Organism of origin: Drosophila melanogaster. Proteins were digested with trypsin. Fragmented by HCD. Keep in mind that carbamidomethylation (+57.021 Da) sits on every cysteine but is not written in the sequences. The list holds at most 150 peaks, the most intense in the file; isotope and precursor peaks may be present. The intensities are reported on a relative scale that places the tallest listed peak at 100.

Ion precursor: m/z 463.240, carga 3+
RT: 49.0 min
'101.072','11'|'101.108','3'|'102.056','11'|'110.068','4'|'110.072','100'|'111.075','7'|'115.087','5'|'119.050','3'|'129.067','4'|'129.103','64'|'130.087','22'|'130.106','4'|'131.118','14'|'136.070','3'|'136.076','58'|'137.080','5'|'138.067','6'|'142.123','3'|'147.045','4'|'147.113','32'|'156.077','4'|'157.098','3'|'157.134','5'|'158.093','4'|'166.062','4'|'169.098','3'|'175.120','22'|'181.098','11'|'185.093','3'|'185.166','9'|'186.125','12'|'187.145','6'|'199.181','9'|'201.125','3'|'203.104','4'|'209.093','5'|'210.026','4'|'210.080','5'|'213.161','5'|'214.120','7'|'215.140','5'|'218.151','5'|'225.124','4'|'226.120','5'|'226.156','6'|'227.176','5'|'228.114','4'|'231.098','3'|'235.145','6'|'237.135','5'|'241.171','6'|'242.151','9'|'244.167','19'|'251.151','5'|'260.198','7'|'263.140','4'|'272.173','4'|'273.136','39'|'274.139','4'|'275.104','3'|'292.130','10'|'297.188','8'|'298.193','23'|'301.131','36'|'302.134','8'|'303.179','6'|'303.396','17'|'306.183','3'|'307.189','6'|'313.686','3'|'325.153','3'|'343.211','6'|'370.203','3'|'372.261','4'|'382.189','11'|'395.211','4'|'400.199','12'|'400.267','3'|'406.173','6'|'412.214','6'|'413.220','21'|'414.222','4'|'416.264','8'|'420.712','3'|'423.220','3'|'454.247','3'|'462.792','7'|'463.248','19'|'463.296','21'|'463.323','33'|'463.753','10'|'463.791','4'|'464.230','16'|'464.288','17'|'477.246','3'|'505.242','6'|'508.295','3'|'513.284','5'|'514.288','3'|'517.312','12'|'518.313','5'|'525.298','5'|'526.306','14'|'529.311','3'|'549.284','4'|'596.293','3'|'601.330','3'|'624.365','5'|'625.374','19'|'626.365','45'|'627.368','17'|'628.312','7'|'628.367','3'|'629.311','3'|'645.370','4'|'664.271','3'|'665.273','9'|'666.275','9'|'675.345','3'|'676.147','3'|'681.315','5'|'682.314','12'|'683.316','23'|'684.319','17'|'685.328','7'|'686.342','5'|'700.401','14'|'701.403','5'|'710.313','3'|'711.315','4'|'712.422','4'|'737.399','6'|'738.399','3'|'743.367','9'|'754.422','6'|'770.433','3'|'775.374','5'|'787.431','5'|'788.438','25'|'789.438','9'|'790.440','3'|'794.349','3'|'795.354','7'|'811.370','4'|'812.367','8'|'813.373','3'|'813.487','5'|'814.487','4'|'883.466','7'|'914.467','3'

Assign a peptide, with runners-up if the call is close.
YQNVEQPERPK [0.99]

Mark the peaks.
Q immonium (101.072); K immonium (101.108); E immonium (102.056); y1-H2O+ (129.103); y1-NH3+ (130.087); y1-H2O+ isotope (130.106); Y immonium (136.076); Y immonium isotope (137.080); y1+ (147.113); y2-H2O+ (226.156); y2+ (244.167); b2-NH3+ (275.104); b2+ (292.130); y5++ (313.686); y3+ (400.267); b3+ (406.173); a4+ (477.246); b4+ (505.242); y4+ (529.311); y5+ (626.365); y5+ isotope (627.368); y5+ 2nd isotope (628.367); y6-NH3+ (737.399); y6-NH3+ isotope (738.399); y6+ (754.422); y7+ (883.466)

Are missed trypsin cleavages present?
Zero missed sites.

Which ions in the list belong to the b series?
b2, b3 and b4.

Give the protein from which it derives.
Large ribosomal subunit protein uL16m (mRpL16, O46082), residues 48 to 58.